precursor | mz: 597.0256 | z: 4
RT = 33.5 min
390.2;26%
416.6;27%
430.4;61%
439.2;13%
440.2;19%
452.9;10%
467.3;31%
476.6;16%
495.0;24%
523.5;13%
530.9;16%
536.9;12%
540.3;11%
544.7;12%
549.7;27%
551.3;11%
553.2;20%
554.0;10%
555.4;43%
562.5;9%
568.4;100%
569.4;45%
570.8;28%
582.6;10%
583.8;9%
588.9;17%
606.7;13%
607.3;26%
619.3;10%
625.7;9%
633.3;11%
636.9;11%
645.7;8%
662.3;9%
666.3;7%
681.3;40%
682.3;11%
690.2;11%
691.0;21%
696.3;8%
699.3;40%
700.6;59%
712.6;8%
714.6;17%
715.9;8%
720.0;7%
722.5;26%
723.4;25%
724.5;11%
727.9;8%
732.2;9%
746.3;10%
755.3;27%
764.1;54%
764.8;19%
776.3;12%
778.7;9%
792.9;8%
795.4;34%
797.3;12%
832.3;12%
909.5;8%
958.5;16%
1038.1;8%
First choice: (+57.02)-RPGAEPGHEGSTGHYNQYSQR, probability 70%; something unlisted, probability 30%
Labelled peaks: y3 390.2; b8^2 430.4; b4 439.2; b9^2 495.0; b10^2 523.5; y4 553.2; y14^3 555.4; b5 568.4; b5 iso1 569.4; b13^2 645.7; b18^3 666.3; y5 681.3; y5 iso1 682.3; y12^2 699.3; b14^2 714.6; b7 722.5; y13^2 764.1; y6 795.4; y14^2 832.3; y16^2 909.5; y7 958.5; y19^2 1038.1

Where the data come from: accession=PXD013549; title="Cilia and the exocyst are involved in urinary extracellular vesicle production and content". Sample from Canis lupus familiaris. Sample conditions: strain: MDCK; material: extracellular vesicles from conditioned medium; medium: MEM with 5% exosome-depleted FBS; extract: ultracentrifugation pellet, tryptic digest. Enzyme: trypsin. Run on LTQ Orbitrap Elite. Fragments were measured at unit resolution, so match them within 0.5 m/z.